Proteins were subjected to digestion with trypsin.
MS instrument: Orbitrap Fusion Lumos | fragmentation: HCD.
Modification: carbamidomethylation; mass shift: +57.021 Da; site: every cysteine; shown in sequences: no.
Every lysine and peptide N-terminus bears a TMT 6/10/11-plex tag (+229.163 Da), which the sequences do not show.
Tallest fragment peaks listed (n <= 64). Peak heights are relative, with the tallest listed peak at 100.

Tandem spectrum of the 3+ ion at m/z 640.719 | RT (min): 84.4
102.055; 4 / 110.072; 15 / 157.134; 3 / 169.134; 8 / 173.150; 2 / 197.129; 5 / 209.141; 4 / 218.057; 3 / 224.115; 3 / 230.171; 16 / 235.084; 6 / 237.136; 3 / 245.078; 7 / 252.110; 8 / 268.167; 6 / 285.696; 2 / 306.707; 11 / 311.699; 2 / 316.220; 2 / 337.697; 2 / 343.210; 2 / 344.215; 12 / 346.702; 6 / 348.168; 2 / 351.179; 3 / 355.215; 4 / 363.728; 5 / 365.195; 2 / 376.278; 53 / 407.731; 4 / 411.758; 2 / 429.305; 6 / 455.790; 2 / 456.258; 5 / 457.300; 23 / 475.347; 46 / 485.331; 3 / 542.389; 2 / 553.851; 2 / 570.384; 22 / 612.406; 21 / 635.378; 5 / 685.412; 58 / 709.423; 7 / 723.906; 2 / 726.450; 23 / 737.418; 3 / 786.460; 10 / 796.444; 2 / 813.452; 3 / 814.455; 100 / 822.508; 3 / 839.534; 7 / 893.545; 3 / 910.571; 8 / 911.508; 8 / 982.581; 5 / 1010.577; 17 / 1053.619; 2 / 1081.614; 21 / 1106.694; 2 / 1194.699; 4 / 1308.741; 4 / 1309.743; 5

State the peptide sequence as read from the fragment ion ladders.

The precursor, m/z 640.719 with charge state 3+, has neutral mass 1919.135 Da.

Start at 19.018 (water plus a proton) and follow the y series from the C-terminus:
y1 376.278: +357.260 = K(+229.16)
y2 475.347: +99.069 = V
y3 612.406: +137.059 = H
y4 726.450: +114.044 = N
y5 839.534: +113.084 = L/I
y6 910.571: +71.037 = A
y8 1106.694: +196.123 = a mass that would fit P + V
Interval from the last y ion to the full peptide (MH+): 813.45 = an unresolved gap

In the b series, reading runs from the N-terminus and begins at a proton (1.007):
b1 344.215: +343.208 = N with the terminal +229.16
b2 457.300: +113.085 = L/I
b3 570.384: +113.084 = L/I
b4 685.412: +115.028 = D
b5 814.455: +129.043 = E
b6 911.508: +97.053 = P
b7 1010.577: +99.069 = V
b8 1081.614: +71.037 = A
b9 1194.699: +113.085 = L/I
b10 1308.741: +114.042 = N
Delta (MH+ - H2O - last b): 593.39 = an unresolved gap

With a calculated mass of 1919.125 Da, NLIDEPVAINHVK is the matched peptide. The mass differences alone cannot distinguish L from I.

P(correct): 0.99
Interpreted peaks: immonium E = 102.055; immonium H = 110.072; int PV-CO = 169.134; int PV = 197.129; int HV-CO = 209.141; int NH-CO = 224.115; tag ion = 230.171; int HV = 237.136; int DE = 245.078; int NH = 252.110; int PVA = 268.167; y3 2+ = 306.707; a1 = 316.220; b1 = 344.215; int NHV = 351.179; y4-NH3 2+ = 355.215; y4 2+ = 363.728; int INH = 365.195; y1 = 376.278; y5-NH3 2+ = 411.758; a2 = 429.305; y6 2+ = 455.790; b2 = 457.300; y2 = 475.347; a3 = 542.389; y8 2+ = 553.851; b3 = 570.384; y3 = 612.406; b4 = 685.412; y4-NH3 = 709.423; y4 = 726.450; a5 = 786.460; b5-H2O = 796.444; b5 = 814.455; y5-NH3 = 822.508; y5 = 839.534; y6-NH3 = 893.545; y6 = 910.571; b6 = 911.508; a7 = 982.581; b7 = 1010.577; a8 = 1053.619; b8 = 1081.614; y8 = 1106.694; b9 = 1194.699; b10 = 1308.741; b10 iso1 = 1309.743